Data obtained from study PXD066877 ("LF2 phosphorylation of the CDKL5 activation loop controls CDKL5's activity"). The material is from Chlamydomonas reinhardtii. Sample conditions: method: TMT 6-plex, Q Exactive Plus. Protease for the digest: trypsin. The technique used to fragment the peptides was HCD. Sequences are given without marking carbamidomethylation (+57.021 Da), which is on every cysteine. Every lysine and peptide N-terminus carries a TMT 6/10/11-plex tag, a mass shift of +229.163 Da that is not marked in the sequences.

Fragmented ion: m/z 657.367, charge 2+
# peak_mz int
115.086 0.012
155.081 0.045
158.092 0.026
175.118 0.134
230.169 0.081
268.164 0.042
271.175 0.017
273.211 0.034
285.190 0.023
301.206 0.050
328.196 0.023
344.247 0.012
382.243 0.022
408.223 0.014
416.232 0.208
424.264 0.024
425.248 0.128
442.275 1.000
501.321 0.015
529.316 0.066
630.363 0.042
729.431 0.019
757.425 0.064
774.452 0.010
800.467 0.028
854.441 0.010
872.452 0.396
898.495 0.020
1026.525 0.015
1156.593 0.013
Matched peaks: 175.118 y1, 442.275 y4, 898.495 y8, 301.206 b1, 416.232 b2, 529.316 b3, 757.425 b5, 872.452 b6, 1026.525 b8, 158.092 y1-17, 271.175 y2-17, 328.196 y3-17, 424.264 y4-18, 425.248 y4-17, 854.441 b6-18, 273.211 a1, 501.321 a3, 729.431 a5, 155.081 int(PG), 268.164 int(PGL), 230.169 intact tag
Shortlist:
#1 ADLEVDPGLR - confident, 99%
Modifications: only the fixed ones | Theoretical neutral mass: 1312.7190 Da | Matched intensity: 93% | Bonds covered: 7 of 9 | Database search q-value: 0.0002 | Order taken from the database: E4-V5, P7-G8